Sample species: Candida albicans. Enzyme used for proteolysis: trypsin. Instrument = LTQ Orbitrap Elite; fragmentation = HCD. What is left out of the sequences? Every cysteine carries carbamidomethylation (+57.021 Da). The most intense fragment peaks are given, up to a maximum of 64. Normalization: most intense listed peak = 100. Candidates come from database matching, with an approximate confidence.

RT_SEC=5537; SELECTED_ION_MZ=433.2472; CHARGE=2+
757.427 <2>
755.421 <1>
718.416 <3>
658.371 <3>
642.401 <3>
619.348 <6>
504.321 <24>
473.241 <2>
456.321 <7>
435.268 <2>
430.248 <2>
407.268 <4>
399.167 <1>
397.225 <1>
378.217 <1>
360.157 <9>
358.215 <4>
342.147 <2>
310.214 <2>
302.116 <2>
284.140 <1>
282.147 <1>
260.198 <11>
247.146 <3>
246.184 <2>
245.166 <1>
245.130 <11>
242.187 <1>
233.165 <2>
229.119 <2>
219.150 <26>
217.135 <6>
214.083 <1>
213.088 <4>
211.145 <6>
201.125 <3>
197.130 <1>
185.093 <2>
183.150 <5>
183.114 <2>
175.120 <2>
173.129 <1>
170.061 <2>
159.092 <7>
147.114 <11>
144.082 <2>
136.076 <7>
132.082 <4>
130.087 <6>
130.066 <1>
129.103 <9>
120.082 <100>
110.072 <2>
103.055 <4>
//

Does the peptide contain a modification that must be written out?
Nope.

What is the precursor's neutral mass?
In daltons, 864.480, from (m/z − 1.00728) × 2.

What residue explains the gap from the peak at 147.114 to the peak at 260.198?
They sit 113.084 apart, and that matches leucine or isoleucine (L/I) (residue mass 113.084).

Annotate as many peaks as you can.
[(147.114, "y1 +K"), (260.198, "y2 +L"), (407.268, "y3 +F"), (504.321, "y4 +P"), (619.348, "y5 +D"), (718.416, "y6 +V"), (247.146, "b2 +FV"), (129.103, "y1-H2O"), (130.087, "y1-NH3"), (242.187, "y2-H2O"), (219.150, "a2"), (185.093, "int(DP-CO)"), (213.088, "int(DP)"), (217.135, "int(PF-CO)"), (245.130, "int(PF)"), (358.215, "int(PFL)"), (360.157, "int(DPF)"), (473.241, "int(DPFL)"), (120.082, "imm F")]

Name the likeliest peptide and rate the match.
FVDPFLK
Estimated confidence: 99%